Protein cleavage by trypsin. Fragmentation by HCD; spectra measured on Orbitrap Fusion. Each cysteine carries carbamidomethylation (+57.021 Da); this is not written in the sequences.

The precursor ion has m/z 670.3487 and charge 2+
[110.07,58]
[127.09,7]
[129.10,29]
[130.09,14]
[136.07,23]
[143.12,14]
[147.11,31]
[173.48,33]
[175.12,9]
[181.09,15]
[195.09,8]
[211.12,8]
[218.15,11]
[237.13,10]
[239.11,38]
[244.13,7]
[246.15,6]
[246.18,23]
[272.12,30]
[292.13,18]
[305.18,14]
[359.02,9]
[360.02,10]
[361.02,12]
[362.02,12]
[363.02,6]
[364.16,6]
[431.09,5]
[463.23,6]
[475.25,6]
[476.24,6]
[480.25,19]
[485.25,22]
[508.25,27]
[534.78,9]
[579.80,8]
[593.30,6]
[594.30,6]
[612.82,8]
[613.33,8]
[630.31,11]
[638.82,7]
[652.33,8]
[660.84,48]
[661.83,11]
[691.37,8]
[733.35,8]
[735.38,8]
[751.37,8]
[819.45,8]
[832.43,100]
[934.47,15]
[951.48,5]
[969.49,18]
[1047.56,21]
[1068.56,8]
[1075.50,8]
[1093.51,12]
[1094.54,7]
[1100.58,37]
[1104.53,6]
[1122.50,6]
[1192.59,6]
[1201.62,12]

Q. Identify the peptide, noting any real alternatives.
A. DGVVHPSLTESAK (99%)

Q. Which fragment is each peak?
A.
imm(H)	110.07
y1-H2O	129.10
y1-NH3	130.09
y1	147.11
y2	218.15
a3	244.13
b3	272.12
y3	305.18
y9-H2O(2+)	476.24
a5	480.25
y9(2+)	485.25
b5	508.25
y10(2+)	534.78
prec-NH3(2+)	661.83
y7	735.38
y8	832.43
y9-H2O	951.48
y9	969.49
y10	1068.56
Looks chimeric with: HTGPSATVLNDVK/2 at m/z 669.85, with b2 239.11, y2 246.18, y4 475.25, b8 751.37, y11 1100.58, b12 1192.59